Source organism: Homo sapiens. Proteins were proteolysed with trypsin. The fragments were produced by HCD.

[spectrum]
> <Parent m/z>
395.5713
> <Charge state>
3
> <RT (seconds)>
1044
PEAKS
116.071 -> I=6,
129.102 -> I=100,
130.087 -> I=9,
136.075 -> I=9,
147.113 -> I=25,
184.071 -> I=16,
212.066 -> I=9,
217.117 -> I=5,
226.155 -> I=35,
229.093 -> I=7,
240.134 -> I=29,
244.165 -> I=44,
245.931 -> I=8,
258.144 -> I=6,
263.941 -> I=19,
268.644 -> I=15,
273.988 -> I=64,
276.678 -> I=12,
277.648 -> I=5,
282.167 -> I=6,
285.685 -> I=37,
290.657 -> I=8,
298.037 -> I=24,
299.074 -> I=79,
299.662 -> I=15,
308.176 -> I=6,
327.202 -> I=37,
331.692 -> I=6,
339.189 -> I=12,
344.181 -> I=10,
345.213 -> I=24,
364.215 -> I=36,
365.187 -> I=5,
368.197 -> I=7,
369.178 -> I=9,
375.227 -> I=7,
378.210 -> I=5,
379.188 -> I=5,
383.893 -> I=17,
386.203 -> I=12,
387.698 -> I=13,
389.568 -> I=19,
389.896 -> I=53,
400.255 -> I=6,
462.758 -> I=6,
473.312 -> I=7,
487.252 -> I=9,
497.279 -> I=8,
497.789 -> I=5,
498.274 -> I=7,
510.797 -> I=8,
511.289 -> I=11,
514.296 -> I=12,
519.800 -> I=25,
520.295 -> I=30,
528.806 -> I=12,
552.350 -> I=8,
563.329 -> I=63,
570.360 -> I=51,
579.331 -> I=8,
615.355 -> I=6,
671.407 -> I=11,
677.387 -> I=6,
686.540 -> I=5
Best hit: KQEKTPKTPK, 99%
Mods: none; Share of listed intensity explained: 57%; Backbone bonds with an ion: 8 of 9; Species: Homo sapiens
Fragment assignments:
y1-18 129.102
y1-17 130.087
y1 147.113
y2-18 226.155
b2-17 240.134
y2 244.165
int EK 258.144
y5-18^2 276.678
y5^2 285.685
b5-17^2 299.662
b5^2 308.176
y3-18 327.202
y3 345.213
b3-18 368.197
b3-17 369.178
b3 386.203
precursor-18^3 389.568
precursor-17^3 389.896
y7^2 400.255
b8-17^2 462.758
y4 473.312
int QEKT 487.252
b9-18^2 510.797
b9-17^2 511.289
b4 514.296
b9^2 519.800
y9-17^2 520.295
y9^2 528.806
y5-18 552.350
y5 570.360
y6 671.407